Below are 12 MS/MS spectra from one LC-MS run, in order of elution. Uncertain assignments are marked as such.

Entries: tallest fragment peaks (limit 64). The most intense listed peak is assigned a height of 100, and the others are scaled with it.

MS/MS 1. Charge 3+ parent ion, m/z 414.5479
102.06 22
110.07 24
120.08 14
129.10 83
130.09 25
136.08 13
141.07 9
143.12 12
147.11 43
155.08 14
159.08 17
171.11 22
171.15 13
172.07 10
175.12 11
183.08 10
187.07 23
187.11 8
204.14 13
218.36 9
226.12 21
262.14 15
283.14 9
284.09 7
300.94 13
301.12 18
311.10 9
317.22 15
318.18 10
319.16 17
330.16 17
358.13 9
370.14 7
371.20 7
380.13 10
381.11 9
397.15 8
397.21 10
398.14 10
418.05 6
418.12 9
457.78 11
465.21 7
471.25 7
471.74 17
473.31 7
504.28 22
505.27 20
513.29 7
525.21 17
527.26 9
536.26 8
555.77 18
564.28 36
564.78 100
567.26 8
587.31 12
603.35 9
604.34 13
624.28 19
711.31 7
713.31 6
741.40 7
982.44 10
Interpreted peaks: y1 (147.11), y2 (262.14), y3 (319.16), y5 (505.27), y6 (604.34), y7 (741.40), y7²⁺ (371.20), y9²⁺ (471.74), y10²⁺ (536.26), y11²⁺ (564.78), b2 (171.11), y1-H2O (129.10), y1-NH3 (130.09), y6-NH3 (587.31), y10-H2O²⁺ (527.26), y11-H2O²⁺ (555.77), a2 (143.12), imm(E) (102.06), imm(H) (110.07)
Candidate: IGESNHVSVGN[+0.9840]K (99%)
Modified residues: deamidation on N11; Formula: C51H84N16O20; Calculated mass: 1240.6048 Da; Cleavages seen: 9 of 11; Stretches of unproven order: S4-N5, S8-V9

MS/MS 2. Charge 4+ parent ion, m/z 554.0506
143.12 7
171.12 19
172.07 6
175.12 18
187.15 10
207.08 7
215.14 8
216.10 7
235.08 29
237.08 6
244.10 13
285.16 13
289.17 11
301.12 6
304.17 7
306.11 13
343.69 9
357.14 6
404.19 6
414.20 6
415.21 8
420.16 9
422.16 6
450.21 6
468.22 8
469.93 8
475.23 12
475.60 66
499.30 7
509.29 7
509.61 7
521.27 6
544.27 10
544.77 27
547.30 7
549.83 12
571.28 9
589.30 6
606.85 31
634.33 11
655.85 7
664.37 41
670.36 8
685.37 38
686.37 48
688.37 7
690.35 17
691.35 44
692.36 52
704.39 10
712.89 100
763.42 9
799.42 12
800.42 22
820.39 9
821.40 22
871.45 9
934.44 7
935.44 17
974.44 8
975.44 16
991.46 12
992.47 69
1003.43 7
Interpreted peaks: y1 (175.12), y9²⁺ (499.30), y10²⁺ (549.83), y11²⁺ (606.85), y12²⁺ (664.37), y13²⁺ (712.89), y13³⁺ (475.60), y14²⁺ (763.42), y14³⁺ (509.29), b2 (215.14), y12-NH3²⁺ (655.85), y13-NH3²⁺ (704.39), b6-H2O (571.28), a2 (187.15)
Candidate: LTDGTTVTPN[+0.9840]NTASRPSKPVR (85%); none of these (15%)
Modified residues: deamidation on N10; Formula: C92H157N29O34; Calculated mass: 2212.1448 Da; Cleavages seen: 8 of 20; Species: Leuconostoc gelidum; Stretches of unproven order: L1-T2, D3-V7, A13-V20

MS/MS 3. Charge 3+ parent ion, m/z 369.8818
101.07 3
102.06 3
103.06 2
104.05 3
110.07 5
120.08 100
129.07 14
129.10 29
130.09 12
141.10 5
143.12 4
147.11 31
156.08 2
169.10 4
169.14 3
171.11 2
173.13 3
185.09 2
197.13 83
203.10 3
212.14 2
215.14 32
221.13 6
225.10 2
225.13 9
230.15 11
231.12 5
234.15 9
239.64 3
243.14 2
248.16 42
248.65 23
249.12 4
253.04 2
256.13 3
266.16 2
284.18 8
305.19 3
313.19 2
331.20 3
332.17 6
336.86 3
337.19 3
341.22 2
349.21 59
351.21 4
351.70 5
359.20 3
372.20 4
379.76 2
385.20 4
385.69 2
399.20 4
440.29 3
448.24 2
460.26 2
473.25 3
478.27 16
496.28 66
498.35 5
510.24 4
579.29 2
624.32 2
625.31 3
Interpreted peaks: no ion series assigned
Candidate: no confident match

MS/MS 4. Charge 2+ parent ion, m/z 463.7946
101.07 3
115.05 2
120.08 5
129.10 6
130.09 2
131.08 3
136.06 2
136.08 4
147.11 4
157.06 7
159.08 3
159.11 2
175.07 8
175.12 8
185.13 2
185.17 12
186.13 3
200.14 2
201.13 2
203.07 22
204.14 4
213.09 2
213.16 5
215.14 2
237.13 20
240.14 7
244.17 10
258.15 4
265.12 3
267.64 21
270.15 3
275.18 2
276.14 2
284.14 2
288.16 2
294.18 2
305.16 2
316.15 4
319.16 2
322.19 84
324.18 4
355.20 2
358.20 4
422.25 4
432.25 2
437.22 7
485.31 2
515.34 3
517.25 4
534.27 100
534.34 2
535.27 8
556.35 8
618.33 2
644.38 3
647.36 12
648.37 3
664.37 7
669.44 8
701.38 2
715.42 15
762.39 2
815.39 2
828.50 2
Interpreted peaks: y1 (147.11), y2 (244.17), y4 (485.31), y5 (556.35), y6 (669.44), b2 (159.08), b3 (258.15), y1-H2O (129.10), y1-NH3 (130.09), y3-NH3 (355.20), b3-H2O (240.14), a2 (131.08), imm(Q) (101.07)
Candidate: ASVLALQPK (90%)
Modified residues: none; Formula: C42H75N11O12; Calculated mass: 925.5597 Da; Cleavages seen: 6 of 8; Termini: one end was not made by the enzyme; Stretches of unproven order: A1-S2, L6-Q7

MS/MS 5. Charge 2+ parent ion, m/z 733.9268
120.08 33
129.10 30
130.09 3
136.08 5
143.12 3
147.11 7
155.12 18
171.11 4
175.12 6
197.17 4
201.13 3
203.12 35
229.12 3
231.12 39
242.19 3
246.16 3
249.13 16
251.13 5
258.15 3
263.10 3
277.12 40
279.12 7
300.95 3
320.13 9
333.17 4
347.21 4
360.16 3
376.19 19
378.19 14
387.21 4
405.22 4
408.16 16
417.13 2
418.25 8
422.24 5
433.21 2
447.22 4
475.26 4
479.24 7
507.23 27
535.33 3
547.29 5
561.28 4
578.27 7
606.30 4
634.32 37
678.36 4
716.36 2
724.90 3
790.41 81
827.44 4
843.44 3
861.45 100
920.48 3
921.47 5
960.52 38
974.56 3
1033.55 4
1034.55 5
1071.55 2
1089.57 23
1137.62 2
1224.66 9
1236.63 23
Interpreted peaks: y1 (147.11), y9 (974.56), y10 (1137.62), y11 (1224.66), b2 (242.19), y1-H2O (129.10), y1-NH3 (130.09), b4-NH3 (475.26), b7-NH3 (790.41), precursor-NH3²⁺ (724.90), imm(Y) (136.08)
Candidate: KISYLSDLQSAIK as its M+1 isotope (40%); none of these (60%)

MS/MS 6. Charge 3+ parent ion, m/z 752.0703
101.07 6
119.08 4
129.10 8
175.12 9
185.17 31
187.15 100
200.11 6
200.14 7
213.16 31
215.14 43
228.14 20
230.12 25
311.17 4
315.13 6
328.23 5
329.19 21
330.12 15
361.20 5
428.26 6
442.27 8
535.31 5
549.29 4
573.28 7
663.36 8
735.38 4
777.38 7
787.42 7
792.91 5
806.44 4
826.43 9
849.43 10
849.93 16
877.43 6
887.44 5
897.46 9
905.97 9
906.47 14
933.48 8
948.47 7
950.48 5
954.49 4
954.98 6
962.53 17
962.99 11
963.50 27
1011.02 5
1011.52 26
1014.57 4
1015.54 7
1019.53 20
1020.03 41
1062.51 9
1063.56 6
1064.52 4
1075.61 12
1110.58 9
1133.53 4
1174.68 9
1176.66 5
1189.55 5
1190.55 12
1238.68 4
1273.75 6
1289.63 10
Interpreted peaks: y1 (175.12), y4 (535.31), y5 (663.36), y6 (826.43), y7 (897.46), y8 (1011.52), y9 (1110.58), y10 (1238.68), y14²⁺ (849.43), y15²⁺ (905.97), y16²⁺ (962.99), y17²⁺ (1019.53), b2 (215.14), b3 (328.23), b4 (442.27), y16-NH3²⁺ (954.49), y17-NH3²⁺ (1011.02), a2 (187.15), imm(Q) (101.07), y14²⁺ iso1 (849.93), y15²⁺ iso1 (906.47), y16-NH3²⁺ iso1 (954.98), y16²⁺ iso1 (963.50), y17²⁺ iso1 (1020.03)
Candidate: TILNLNDTEKVNAYQNFVR as its M+2 isotope (98%)
Modified residues: none; Formula: C99H158N28O32; Calculated mass: 2251.1597 Da; Cleavages seen: 12 of 18; Species: Leuconostoc gelidum; Stretches of unproven order: T1-I2, N6-E9, N16-V18

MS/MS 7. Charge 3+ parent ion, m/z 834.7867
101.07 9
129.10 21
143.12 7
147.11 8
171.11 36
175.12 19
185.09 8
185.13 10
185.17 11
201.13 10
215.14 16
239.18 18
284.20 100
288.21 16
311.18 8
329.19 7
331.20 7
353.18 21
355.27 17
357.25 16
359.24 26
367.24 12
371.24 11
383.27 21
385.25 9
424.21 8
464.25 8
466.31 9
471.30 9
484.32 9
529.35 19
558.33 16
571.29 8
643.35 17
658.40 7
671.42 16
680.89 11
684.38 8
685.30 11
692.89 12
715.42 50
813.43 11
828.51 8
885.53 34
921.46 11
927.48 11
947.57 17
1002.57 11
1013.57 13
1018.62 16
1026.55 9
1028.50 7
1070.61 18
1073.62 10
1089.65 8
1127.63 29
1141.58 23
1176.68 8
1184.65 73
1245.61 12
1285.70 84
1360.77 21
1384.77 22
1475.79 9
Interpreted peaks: y1 (147.11), y3 (357.25), y4 (471.30), y5 (558.33), y6 (671.42), y8 (947.57), y10 (1089.65), y11 (1176.68), y13 (1360.77), y13²⁺ (680.89), y14 (1475.79), b2 (171.11), b4 (329.19), b8 (813.43), b9 (927.48), b9²⁺ (464.25), b10 (1026.55), b11 (1141.58), b11²⁺ (571.29), y1-H2O (129.10), b4-H2O (311.18), a2 (143.12), internal PMQNVD (685.30), imm(Q) (101.07)
Candidate: LGSAKPMQNVDPSSAALYISNPLK as its M+1 isotope (99%)
Modified residues: none; Formula: C110H181N29O35S; Calculated mass: 2500.2996 Da; Cleavages seen: 14 of 23; Stretches of unproven order: L1-G2, S3-A4, K5-Q8, P12-S13, L17-Y18, P22-L23

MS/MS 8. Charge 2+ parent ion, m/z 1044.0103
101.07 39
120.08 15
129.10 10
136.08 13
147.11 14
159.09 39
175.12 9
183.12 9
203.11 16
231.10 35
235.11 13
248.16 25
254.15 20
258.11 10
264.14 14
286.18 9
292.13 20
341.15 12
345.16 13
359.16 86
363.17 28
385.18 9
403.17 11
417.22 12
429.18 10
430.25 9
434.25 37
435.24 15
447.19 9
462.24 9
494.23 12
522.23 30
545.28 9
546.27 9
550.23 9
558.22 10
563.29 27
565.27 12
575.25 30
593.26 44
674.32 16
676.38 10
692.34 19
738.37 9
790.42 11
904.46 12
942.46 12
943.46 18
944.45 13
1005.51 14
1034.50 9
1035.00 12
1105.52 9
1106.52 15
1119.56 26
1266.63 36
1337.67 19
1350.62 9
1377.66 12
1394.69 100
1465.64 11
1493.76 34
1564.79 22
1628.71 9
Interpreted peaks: y1 (147.11), y2 (248.16), y3 (434.25), y4 (563.29), y5 (676.38), y6 (790.42), y7 (904.46), y8 (1005.51), y9 (1119.56), y10 (1266.63), y11 (1337.67), y12 (1394.69), y13 (1493.76), y14 (1564.79), b2 (231.10), b3 (359.16), b4 (522.23), b5 (593.26), b6 (692.34), y1-H2O (129.10), y3-NH3 (417.22), y4-H2O (545.28), y4-NH3 (546.27), y12-NH3 (1377.66), y13-H2O²⁺ (738.37), b3-H2O (341.15), b5-H2O (575.25), b6-H2O (674.32), a2 (203.11), a4 (494.23), a5 (565.27), precursor-H2O²⁺ (1034.50), precursor-NH3²⁺ (1035.00), internal YA (235.11), internal EQ (258.11), internal QY-CO (264.14), internal QY (292.13), internal QYA (363.17), internal QYAV (462.24), imm(Q) (101.07), imm(F) (120.08), imm(Y) (136.08), imm(W) (159.09)
Candidate: TEQYAVGAFNTNNLEWTK as its M+1 isotope (99%)
Modified residues: none; Formula: C93H136N24O31; Calculated mass: 2084.9803 Da; Cleavages seen: 16 of 17; Species: Leuconostoc gelidum; Stretches of unproven order: T1-E2

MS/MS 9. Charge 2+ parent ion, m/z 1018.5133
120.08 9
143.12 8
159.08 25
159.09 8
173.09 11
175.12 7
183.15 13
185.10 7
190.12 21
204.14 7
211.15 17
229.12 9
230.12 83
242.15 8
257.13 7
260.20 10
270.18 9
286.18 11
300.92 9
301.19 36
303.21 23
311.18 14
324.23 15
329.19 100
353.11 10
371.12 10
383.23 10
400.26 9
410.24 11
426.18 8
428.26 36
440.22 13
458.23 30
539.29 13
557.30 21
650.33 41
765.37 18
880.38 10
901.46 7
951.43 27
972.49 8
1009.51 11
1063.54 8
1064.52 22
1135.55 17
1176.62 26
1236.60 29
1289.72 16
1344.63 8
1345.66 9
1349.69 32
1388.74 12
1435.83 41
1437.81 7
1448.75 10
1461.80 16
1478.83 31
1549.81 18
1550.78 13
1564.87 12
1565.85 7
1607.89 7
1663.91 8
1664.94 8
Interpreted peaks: y1 (175.12), y6 (650.33), y7 (765.37), y8 (880.38), y9 (951.43), y10 (1064.52), y11 (1135.55), y12 (1236.60), y13 (1349.69), y14 (1448.75), y15 (1549.81), b9 (901.46), b4-NH3 (371.12), precursor-H2O²⁺ (1009.51), internal LTA (286.18)
Candidate: SN[+0.9840]NAVTVLTAIADDPTGYGR (75%); SNN[+0.9840]AVTVLTAIADDPTGYGR (20%)
Too few site-determining ions to place the modification firmly.

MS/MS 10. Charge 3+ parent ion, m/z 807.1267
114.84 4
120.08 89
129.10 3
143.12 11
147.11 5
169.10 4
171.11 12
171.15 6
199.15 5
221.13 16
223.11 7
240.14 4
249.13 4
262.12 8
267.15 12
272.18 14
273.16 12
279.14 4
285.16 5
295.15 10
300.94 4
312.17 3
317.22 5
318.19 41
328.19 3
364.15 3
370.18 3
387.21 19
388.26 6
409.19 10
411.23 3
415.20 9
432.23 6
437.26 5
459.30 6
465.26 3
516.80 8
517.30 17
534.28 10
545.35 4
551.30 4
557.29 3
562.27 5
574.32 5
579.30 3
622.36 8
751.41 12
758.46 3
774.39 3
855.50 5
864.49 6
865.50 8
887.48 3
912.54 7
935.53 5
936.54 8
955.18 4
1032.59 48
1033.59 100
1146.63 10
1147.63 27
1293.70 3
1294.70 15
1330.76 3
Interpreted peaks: no ion series assigned
Candidate: no reliable match

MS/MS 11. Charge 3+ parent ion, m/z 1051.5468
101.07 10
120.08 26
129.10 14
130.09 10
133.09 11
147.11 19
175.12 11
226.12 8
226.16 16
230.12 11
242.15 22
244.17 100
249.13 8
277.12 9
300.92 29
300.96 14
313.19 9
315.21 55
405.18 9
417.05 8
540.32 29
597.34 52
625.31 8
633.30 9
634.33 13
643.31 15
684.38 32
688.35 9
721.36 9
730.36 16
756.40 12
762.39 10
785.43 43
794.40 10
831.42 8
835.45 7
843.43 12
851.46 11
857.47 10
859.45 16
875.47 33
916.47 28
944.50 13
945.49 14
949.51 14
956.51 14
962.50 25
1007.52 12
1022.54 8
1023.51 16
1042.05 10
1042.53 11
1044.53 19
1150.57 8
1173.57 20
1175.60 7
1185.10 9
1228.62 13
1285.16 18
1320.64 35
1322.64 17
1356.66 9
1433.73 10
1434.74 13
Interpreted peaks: y1 (147.11), y2 (244.17), y3 (315.21), y6 (540.32), y7 (597.34), y8 (684.38), y9 (785.43), y10 (916.47), y11 (1044.53), y12 (1173.57), y13 (1320.64), y14 (1433.73), b2 (242.15), b3 (313.19), b6 (634.33), b7 (762.39), b8 (875.47), b9 (962.50), y1-H2O (129.10), y1-NH3 (130.09), y2-H2O (226.16), b8-H2O (857.47), b9-H2O (944.50), b10-NH3 (1042.53), internal PGA (226.12), internal QT (230.12), internal FE-CO (249.13), internal FE (277.12), internal FEQ (405.18), internal PSQTTQ (643.31), imm(Q) (101.07), imm(F) (120.08), y14 iso1 (1434.74)
Candidate: LQAGTYQLSPSQTTQLIFEQMTSGPGAAPK as its M+2 isotope (99%)
Modified residues: none; Formula: C138H220N36O46S; Calculated mass: 3149.5703 Da; Cleavages seen: 18 of 29; Stretches of unproven order: L1-Q2, G4-Y6, P10-L16, P25-A27

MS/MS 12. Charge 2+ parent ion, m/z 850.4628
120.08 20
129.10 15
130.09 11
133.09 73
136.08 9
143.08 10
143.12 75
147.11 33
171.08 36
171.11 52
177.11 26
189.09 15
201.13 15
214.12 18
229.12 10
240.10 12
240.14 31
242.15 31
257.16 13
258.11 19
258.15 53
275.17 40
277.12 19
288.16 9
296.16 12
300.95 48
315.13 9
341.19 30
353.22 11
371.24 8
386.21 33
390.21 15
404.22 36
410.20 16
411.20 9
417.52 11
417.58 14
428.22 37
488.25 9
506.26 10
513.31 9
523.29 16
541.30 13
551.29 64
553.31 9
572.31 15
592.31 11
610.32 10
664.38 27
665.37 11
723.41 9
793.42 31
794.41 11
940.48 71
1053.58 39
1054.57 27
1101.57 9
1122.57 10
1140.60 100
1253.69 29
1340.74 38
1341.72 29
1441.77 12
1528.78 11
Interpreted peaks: y1 (147.11), y2 (275.17), y3 (404.22), y4 (551.29), y5 (664.38), y6 (793.42), y7 (940.48), y8 (1053.58), y9 (1140.60), y10 (1253.69), y11 (1340.74), y12 (1441.77), y13 (1528.78), b2 (171.11), b3 (258.15), y1-H2O (129.10), y1-NH3 (130.09), y2-H2O (257.16), y3-H2O (386.21), b3-H2O (240.14), b4-H2O (341.19), b5-H2O (428.22), b6-H2O (541.30), a2 (143.12), internal ST-H2O (171.08), internal ST (189.09), internal LS (201.13), internal EQ-H2O (240.10), internal EQ (258.11), internal FE (277.12), internal SLS (288.16), internal LFE (390.21), imm(F) (120.08)
Candidate: GLSTSLSLFELFEQK as its M+1 isotope (98%)
Modified residues: none; Formula: C78H123N17O25; Calculated mass: 1697.8876 Da; Cleavages seen: 13 of 14; Species: Leuconostoc gelidum; Stretches of unproven order: G1-L2

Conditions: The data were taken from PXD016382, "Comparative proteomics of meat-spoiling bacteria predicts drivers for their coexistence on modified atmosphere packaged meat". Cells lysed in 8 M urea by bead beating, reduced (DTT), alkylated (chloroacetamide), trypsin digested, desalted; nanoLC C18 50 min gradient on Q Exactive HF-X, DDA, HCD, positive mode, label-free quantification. The sample: material: bacterial cells; medium: meat simulation medium; time: exponential growth phase. The protease used was trypsin. Mass spectrometer: Q Exactive HF-X. Fragmentation method: HCD.